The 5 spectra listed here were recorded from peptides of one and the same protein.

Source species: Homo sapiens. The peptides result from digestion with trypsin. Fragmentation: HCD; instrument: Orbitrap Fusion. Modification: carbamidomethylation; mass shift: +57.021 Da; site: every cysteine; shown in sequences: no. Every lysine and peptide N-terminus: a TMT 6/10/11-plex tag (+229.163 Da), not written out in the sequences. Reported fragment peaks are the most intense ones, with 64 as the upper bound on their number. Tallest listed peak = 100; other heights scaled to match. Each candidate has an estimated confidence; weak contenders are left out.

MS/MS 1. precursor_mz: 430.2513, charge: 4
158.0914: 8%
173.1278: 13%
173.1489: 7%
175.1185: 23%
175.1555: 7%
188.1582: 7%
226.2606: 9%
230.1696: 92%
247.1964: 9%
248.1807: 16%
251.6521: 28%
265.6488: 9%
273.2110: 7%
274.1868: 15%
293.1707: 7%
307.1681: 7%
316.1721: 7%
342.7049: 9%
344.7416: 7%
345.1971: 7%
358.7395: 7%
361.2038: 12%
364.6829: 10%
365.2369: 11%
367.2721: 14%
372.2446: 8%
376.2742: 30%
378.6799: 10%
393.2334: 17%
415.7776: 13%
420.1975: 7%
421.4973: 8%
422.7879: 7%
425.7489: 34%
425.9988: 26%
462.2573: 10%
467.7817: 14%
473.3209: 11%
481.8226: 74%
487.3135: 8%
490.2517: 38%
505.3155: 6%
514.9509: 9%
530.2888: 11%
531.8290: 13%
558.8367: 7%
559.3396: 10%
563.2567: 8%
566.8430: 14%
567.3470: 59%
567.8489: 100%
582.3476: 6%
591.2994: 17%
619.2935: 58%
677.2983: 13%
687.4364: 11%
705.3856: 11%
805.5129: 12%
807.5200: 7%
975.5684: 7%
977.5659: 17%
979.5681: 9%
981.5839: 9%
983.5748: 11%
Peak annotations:
y1 +K 376.2742
y2 2+ +K 367.2721
y4 2+ +TQ 481.8226
b2 +ME 490.2517
b3 +E 619.2935
b4 2+ +H 378.6799
y3-NH3 2+ 422.7879
b5-H2O 2+ 420.1975
a2 462.2573
a3 591.2994
parent-H2O 4+ 425.7489
parent-NH3 4+ 425.9988
whole tag 230.1696
Ranking:
1) MEEHTQKK	0.99

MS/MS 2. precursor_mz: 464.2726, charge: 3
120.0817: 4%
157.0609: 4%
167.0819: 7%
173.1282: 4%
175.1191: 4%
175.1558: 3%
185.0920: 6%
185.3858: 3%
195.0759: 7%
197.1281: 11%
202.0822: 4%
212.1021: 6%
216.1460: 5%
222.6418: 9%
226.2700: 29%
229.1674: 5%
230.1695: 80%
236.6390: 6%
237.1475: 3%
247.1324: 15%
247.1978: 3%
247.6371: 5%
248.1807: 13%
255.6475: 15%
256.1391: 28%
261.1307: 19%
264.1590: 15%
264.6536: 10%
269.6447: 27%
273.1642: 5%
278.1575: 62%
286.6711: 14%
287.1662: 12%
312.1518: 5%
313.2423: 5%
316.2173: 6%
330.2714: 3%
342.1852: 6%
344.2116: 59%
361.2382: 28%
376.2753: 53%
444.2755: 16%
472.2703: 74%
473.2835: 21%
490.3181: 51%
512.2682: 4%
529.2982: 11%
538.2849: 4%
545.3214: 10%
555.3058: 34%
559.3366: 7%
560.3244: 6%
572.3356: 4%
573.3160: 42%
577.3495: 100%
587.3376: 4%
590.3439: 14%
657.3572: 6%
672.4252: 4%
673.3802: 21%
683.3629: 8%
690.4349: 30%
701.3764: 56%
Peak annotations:
y1 +K 376.2753
y2 +N 490.3181
y3 +S 577.3495
y4 +L 690.4349
b1 +N 344.2116
b2 +Q 472.2703
b3 +T 573.3160
b4 +Q 701.3764
y2-NH3 2+ 237.1475
y3-H2O 559.3366
y3-NH3 560.3244
y4-H2O 672.4252
b3-H2O 555.3058
b4-H2O 683.3629
a1 316.2173
a2 444.2755
a3 545.3214
a4 673.3802
internal SN 202.0822
whole tag 230.1695
Ranking:
1) NQTQLSNK	0.99

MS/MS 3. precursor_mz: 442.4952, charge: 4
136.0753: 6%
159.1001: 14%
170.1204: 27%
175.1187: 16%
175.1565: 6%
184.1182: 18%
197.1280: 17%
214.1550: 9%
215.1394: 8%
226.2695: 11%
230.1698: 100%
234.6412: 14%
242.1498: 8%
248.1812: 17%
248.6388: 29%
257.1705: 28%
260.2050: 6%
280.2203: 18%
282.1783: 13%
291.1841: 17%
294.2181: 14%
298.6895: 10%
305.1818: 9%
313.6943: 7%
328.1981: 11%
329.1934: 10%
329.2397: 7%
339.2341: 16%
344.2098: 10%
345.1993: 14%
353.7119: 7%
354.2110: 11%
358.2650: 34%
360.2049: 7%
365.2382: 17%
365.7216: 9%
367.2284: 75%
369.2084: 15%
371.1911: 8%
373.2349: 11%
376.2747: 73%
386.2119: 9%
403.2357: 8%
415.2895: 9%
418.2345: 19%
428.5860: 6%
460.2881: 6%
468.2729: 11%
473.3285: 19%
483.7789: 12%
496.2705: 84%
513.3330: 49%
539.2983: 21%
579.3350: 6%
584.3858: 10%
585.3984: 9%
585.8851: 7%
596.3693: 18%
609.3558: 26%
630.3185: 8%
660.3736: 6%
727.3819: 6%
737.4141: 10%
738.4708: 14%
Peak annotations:
y1 +K 376.2747
y2 +H 513.3330
y2 2+ 257.1705
y3 +M[+15.9949] 660.3736
b1 +H 367.2284
b1 2+ 184.1182
b2 +E 496.2705
b2 2+ 248.6388
b3 +L 609.3558
b3 2+ 305.1818
b4 +Q 737.4141
b4 2+ 369.2084
y1-H2O 358.2650
y3-CH4SO 596.3693
b4-H2O 2+ 360.2049
a1 339.2341
a2 468.2729
internal LQ-CO 214.1550
internal LQ 242.1498
internal ELQ 371.1911
whole tag 230.1698
Ranking:
1) HELQLEQM[+15.9949]HK	0.99

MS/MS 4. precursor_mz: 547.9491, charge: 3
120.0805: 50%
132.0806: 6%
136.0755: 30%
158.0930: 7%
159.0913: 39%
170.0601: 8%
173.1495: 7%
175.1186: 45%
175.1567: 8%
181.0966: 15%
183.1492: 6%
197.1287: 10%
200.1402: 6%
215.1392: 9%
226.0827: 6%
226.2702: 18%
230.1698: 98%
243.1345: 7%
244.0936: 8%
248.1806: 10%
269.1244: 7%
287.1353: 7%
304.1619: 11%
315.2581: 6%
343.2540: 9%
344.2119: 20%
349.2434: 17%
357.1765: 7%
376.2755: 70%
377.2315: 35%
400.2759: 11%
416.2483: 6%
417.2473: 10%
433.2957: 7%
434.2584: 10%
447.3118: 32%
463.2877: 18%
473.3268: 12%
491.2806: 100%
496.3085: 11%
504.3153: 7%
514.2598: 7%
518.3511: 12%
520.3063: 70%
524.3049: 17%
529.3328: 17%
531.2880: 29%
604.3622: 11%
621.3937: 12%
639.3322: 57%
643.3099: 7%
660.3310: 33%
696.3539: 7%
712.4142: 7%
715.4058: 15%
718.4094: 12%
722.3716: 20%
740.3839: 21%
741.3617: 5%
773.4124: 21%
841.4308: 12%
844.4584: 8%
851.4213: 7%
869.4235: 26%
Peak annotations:
y1 +R 175.1186
y2 +E 304.1619
y3 +L 417.2473
y4 +N 531.2880
y5 +E 660.3310
y6 +L 773.4124
b2 +FF 524.3049
b3 +D 639.3322
b4 +T 740.3839
b5 +E 869.4235
y1-NH3 158.0930
y2-NH3 287.1353
y4-NH3 514.2598
y5-NH3 643.3099
b4-H2O 722.3716
b5-H2O 851.4213
a1 349.2434
a2 496.3085
a5 841.4308
internal LEN 357.1765
imm. F 120.0805
whole tag 230.1698
Ranking:
1) FFDTELENLER	0.99

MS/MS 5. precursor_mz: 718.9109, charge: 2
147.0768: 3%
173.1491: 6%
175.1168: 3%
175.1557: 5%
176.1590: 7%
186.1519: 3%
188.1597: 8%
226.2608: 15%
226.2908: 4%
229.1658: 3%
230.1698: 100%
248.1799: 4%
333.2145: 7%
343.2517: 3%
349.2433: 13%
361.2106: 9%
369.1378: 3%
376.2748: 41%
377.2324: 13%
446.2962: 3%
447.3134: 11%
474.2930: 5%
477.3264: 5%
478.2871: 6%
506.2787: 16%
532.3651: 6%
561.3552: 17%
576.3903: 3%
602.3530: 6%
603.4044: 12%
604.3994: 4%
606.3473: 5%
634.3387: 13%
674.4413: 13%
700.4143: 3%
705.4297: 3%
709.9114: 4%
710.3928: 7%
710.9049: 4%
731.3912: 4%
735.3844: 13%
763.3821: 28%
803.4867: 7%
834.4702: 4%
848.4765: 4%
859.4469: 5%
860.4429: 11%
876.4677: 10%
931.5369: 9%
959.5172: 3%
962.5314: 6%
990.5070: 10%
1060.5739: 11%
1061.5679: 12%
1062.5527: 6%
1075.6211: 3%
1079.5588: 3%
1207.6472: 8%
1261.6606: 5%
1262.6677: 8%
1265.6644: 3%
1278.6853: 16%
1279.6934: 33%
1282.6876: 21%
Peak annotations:
y1 +K 376.2748
y2 +A 447.3134
y3 +N 561.3552
y4 +I 674.4413
y5 +E 803.4867
y6 +Q 931.5369
y7 +E 1060.5739
b1 +F 377.2324
b2 +E 506.2787
b3 +Q 634.3387
b4 +E 763.3821
b5 +I 876.4677
b6 +N 990.5070
b5-NH3 859.4469
a1 349.2433
a2 478.2871
a3 606.3473
a4 735.3844
parent-H2O 2+ 709.9114
parent-NH3 2+ 710.3928
whole tag 230.1698
y7 isotope 1061.5679
Ranking:
1) FEQEINAK	0.99

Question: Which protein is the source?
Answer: Serine/threonine-protein kinase 10 (STK10, O94804).

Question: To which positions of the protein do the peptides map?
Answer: NQTQLSNK (579-586), HELQLEQMHK (587-596), FEQEINAK (598-605), FFDTELENLER (608-618), MEEHTQKK (684-691).

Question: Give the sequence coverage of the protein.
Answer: Coverage: 45 of 968 residues, 5%.